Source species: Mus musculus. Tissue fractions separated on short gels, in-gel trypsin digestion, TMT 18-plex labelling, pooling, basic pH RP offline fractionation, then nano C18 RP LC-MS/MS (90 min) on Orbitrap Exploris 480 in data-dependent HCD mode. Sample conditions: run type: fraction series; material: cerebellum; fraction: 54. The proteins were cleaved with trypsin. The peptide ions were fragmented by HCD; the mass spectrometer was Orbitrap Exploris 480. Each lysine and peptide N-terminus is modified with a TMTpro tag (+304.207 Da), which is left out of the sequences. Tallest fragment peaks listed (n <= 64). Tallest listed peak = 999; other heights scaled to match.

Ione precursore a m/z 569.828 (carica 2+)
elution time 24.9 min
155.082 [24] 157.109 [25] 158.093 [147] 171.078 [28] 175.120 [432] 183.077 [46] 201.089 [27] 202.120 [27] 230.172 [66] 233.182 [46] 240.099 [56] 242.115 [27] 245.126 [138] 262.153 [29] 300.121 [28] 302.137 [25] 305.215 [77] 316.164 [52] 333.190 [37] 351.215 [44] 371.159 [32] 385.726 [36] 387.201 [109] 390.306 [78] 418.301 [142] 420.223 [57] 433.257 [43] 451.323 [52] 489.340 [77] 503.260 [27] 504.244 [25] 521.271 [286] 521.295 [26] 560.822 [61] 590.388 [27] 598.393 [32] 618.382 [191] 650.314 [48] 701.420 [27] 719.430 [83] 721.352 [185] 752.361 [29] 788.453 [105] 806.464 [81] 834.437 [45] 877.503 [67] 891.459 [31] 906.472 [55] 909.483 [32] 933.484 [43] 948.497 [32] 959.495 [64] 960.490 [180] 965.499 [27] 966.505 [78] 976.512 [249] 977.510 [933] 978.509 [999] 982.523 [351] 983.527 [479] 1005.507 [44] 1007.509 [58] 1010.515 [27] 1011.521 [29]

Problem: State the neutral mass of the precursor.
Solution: The calculation (m/z − 1.00728) × 2 returns 1137.641 Da.

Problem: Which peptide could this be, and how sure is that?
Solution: LAETSASR
Match confidence: high, 99%
Other contenders: nothing close

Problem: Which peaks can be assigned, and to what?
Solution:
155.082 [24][none] 157.109 [25][y1-H2O+] 158.093 [147][y1-NH3+] 171.078 [28][none] 175.120 [432][y1+] 183.077 [46][none] 201.089 [27][none] 202.120 [27][none] 230.172 [66][none] 233.182 [46][none] 240.099 [56][none] 242.115 [27][none] 245.126 [138][y2-NH3+] 262.153 [29][y2+] 300.121 [28][none] 302.137 [25][internal-AET] 305.215 [77][tag ion] 316.164 [52][y3-NH3+] 333.190 [37][y3+] 351.215 [44][none] 371.159 [32][none] 385.726 [36][none] 387.201 [109][none] 390.306 [78][a1+] 418.301 [142][b1+] 420.223 [57][y4+] 433.257 [43][none] 451.323 [52][none] 489.340 [77][b2+] 503.260 [27][y5-H2O+] 504.244 [25][y5-NH3+] 521.271 [286][y5+] 521.295 [26][none] 560.822 [61][parent-H2O++] 590.388 [27][a3+] 598.393 [32][none] 618.382 [191][b3+] 650.314 [48][y6+] 701.420 [27][b4-H2O+] 719.430 [83][b4+] 721.352 [185][y7+] 752.361 [29][none] 788.453 [105][b5-H2O+] 806.464 [81][b5+] 834.437 [45][none] 877.503 [67][b6+] 891.459 [31][none] 906.472 [55][none] 909.483 [32][none] 933.484 [43][none] 948.497 [32][none] 959.495 [64][none] 960.490 [180][none] 965.499 [27][none] 966.505 [78][none] 976.512 [249][none] 977.510 [933][none] 978.509 [999][none] 982.523 [351][none] 983.527 [479][none] 1005.507 [44][none] 1007.509 [58][none] 1010.515 [27][none] 1011.521 [29][none]

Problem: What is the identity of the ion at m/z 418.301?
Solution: m/z 418.301 is due to b1+, that is, the first residue (L), charge 1+.

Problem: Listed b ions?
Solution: b1, b2, b3, b4, b5 and b6.

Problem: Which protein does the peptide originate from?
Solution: MNTK1 (Kcnk12, Q76M80), residues 423 to 430.